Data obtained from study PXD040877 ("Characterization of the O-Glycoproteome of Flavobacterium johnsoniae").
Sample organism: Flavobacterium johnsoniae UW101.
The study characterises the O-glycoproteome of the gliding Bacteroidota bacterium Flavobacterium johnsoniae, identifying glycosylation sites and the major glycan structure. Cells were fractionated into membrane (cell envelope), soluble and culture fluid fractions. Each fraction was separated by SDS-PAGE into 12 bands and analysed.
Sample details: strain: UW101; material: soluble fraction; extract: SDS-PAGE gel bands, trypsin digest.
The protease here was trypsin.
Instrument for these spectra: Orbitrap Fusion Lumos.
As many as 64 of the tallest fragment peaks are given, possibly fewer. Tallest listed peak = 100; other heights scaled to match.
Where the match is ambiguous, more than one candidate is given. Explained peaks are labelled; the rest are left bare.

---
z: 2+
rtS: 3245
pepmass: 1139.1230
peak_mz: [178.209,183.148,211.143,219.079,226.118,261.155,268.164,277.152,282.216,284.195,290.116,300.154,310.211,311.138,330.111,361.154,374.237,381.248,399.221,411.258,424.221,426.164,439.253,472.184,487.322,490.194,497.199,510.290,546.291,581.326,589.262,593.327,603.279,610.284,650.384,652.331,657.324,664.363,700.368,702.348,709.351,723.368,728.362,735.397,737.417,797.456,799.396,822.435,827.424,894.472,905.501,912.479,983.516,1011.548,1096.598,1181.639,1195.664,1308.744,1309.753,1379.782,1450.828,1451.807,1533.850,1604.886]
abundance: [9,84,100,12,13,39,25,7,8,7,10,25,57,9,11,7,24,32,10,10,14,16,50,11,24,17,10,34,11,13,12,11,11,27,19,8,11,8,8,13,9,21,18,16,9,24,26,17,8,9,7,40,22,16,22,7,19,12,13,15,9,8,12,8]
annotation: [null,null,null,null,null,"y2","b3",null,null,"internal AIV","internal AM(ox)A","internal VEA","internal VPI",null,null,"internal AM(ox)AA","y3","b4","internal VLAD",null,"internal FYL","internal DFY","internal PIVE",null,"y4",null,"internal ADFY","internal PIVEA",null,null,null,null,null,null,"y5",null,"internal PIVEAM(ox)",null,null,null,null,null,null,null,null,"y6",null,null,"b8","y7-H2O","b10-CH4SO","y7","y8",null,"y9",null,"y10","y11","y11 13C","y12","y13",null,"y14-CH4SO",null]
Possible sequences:
- AVPIVEAM(ox)AAIVLADFYLINK: near certain, 98%
Formula: C107H173N23O29S | Calculated monoisotopic mass: 2276.2490 Da | Precursor mass error: -7.7 ppm | Share of listed intensity explained: 52% | Protein: Chorismate synthase (aroC, A5FB38) | Location: 330-350 | Species: Flavobacterium johnsoniae | Measured neutral mass: 2276.231 Da | Residues whose order the peaks leave open: A1-P3, V5-M8, N20-K21